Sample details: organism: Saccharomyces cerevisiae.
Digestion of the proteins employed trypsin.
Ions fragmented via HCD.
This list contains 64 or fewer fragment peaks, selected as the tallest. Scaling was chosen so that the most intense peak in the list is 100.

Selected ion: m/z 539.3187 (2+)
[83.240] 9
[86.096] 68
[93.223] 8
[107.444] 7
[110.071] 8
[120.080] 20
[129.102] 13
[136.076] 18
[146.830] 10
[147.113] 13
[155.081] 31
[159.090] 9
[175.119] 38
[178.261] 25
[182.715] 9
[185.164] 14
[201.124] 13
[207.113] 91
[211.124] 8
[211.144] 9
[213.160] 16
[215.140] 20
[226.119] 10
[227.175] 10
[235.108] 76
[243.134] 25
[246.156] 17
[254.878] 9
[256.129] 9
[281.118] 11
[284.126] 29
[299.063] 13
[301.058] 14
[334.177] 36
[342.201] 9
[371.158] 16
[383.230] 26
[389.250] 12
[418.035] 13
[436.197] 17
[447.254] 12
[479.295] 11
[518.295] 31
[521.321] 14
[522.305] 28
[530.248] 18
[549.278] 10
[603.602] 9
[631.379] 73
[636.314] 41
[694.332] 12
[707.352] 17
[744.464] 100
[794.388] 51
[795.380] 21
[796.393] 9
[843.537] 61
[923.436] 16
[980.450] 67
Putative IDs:
#1 SFVLIETLR, 0.99
Elemental formula: C50H84N12O14 | Theoretical neutral mass: 1076.6230 Da | Precursor mass error: -0.1 ppm | Explained intensity: 49% | Backbone bonds with an ion: 6 of 8 | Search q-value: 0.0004
Explained peaks:
86.096,immonium L/I
120.080,immonium F
175.119,y1
185.164,int(VL-CO)
207.113,a2
213.160,int(VL)
215.140,int(TL)
227.175,int(LI)
235.108,b2
243.134,int(IE)
334.177,b3
389.250,y3
518.295,y4
631.379,y5
744.464,y6
843.537,y7